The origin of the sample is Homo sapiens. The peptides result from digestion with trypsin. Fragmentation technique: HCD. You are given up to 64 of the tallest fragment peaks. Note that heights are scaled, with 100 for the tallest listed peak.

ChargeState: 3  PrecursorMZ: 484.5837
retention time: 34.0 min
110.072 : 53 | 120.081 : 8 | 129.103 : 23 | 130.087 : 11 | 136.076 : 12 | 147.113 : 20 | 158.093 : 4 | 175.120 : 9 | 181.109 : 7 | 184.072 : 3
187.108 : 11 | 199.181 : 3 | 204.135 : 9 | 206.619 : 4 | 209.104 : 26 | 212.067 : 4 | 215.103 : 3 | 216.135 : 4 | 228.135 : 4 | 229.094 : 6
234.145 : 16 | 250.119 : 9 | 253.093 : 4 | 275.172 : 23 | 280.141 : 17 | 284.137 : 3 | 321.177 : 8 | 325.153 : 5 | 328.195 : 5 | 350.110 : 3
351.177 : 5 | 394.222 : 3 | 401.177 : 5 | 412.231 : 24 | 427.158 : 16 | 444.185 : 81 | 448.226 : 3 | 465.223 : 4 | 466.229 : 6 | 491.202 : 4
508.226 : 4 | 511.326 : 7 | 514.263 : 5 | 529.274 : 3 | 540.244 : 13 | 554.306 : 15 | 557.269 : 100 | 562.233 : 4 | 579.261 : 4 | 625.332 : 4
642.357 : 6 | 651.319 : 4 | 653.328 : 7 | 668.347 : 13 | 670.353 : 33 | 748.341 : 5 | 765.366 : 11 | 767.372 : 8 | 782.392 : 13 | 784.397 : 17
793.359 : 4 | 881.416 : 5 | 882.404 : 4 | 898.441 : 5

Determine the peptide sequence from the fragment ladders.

Precursor m/z 484.5837 at 3+ works out to 1450.729 Da neutral mass.

From the C-terminus, the y series, with water plus one proton (19.018) as its origin:
y1 147.113: +128.095 = K
y2 204.135: +57.022 = G
y3 275.172: +71.037 = A
y4 412.231: +137.059 = H
y6 554.306: +142.075 = a mass that would fit A + A
y7 668.347: +114.041 = N
y8 782.392: +114.045 = N
Delta (MH+ - last y): 669.34 = a gap, left open

The b-ion series, read from the N-terminus, with a start of 1.007 (one proton):
b? 444.185: +443.178 = a gap, left open
b? 557.269: +113.084 = L/I
b? 670.353: +113.084 = L/I
b? 784.397: +114.044 = N
b? 898.441: +114.044 = N

Together the steps give [gap 443.178]LLNN[gap 142.075]HAGK, with each open stretch written as its mass. Leu and Ile weigh the same, so both are written L.

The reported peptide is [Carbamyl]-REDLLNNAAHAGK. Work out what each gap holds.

Gap 443.178 -> [Carbamyl]-RED (443.176)
Gap 142.075 -> AA (142.074)
The whole peptide comes to 1450.728 Da, against 1450.729 measured.

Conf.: 99%
Annotation:
* 110.072 = Imm-H
* 129.103 = y1-H2O+
* 130.087 = y1-NH3+
* 147.113 = y1+
* 181.109 = int. AH-CO
* 187.108 = y2-NH3+
* 204.135 = y2+
* 206.619 = y4++
* 209.104 = int. AH
* 228.135 = int. LN
* 229.094 = int. NN
* 275.172 = y3+
* 280.141 = int. AAH
* 351.177 = int. AAHA
* 394.222 = y4-H2O+
* 412.231 = y4+
* 427.158 = b3-NH3+
* 444.185 = b3+
* 529.274 = a4+
* 540.244 = b4-NH3+
* 554.306 = y6+
* 557.269 = b4+
* 642.357 = a5+
* 651.319 = y7-NH3+
* 668.347 = y7+
* 670.353 = b5+
* 765.366 = y8-NH3+
* 767.372 = b6-NH3+
* 782.392 = y8+
* 784.397 = b6+
* 881.416 = b7-NH3+
* 898.441 = b7+